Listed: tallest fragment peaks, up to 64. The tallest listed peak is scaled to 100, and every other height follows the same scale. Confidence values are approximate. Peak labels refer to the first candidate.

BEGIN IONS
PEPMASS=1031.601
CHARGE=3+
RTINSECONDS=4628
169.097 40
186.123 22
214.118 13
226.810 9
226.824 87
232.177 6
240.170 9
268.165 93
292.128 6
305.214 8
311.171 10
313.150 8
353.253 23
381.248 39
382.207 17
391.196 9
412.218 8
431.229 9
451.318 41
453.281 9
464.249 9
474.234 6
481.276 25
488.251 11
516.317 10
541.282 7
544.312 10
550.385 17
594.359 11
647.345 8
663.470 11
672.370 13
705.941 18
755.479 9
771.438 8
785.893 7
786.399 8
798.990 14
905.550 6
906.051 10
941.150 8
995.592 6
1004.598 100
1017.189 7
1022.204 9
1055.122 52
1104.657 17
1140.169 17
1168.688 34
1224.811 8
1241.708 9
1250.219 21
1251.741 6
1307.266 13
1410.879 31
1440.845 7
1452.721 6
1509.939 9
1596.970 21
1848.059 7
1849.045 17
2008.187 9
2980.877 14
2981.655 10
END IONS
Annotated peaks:
- int PA, 169.097
- a2, 186.123
- b2, 214.118
- int VPA, 268.165
- int YGA, 292.128
- intact tag, 305.214
- b3, 311.171
- int PTN, 313.150
- int PAVI, 381.248
- b4, 382.207
- int YGAV, 391.196
- int PTNV, 412.218
- y1, 451.318
- a5, 453.281
- b5-NH3, 464.249
- b5, 481.276
- int PAVIY, 544.312
- y2, 550.385
- b6, 594.359
- y3, 663.470
- y7^2, 705.941
- y8^2, 755.479
- y9^2, 798.990
- y11^2, 905.550
- y11^2 iso1, 906.051
- y13-H2O^2, 995.592
- y13^2, 1004.598
- y14^2, 1055.122
- y15^2, 1104.657
- y16^2, 1140.169
- y17^2, 1168.688
- y5, 1224.811
- y18-NH3^2, 1241.708
- y18^2, 1250.219
- y7, 1410.879
- y8, 1509.939
- y9, 1596.970
- y13, 2008.187
Hits:
1. NVPAVIYGAVTPTNVSVGEK(tmtpro)EIVK(tmtpro): firm
Chemical formula: C128[13C]14H236N30[15N]4O41
Explained intensity: 71%
Bond coverage: 18 of 23
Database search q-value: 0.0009
Protein's organism: Bdellovibrio bacteriovorus
Precursor neutral mass: 3091.781 Da
Residues the ladder does not order: N1-V2, P12-T13, N14-V15, G18-E19, K20-E21

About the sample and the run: Proteolytic enzyme: trypsin. Instrument for these spectra: Orbitrap Fusion Lumos.